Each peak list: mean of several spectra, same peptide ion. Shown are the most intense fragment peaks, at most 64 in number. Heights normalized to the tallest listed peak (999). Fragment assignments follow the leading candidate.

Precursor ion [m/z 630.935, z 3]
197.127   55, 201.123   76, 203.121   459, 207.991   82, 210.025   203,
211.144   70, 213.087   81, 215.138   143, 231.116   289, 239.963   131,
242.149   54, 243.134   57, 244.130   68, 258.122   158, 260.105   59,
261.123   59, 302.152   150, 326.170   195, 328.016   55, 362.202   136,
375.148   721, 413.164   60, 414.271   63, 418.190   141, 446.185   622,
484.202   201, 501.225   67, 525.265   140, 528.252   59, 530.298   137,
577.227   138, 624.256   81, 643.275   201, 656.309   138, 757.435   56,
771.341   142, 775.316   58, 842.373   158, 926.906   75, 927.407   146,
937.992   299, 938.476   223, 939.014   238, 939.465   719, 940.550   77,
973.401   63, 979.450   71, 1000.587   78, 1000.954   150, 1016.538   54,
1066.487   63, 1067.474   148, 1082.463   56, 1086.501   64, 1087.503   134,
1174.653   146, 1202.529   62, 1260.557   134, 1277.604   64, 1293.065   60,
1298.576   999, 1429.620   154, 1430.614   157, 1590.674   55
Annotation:
ion	m/z
y3 +SQK	362.202
y4 +Y	525.265
y5 +M	656.309
y6 +D	771.341
y7 +A	842.373
y8 +M	973.401
y9 +L	1086.501
y11 +PD	1298.576
b3 +GMW	375.148
b4 +A	446.185
a4	418.190
int(PDL)	326.170
int(PDLMA)	528.252
int(PDLMAD)	643.275
Sequences that fit:
1. GMWAM(ox)PDLMADMYSQK, 60%
2. GMWAMPDLM(ox)ADMYSQK, 30%
3. GMWAMP(ox)DLMADMYSQK, 10%

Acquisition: The analysed material came from Escherichia coli. Peptide fragmentation: HCD.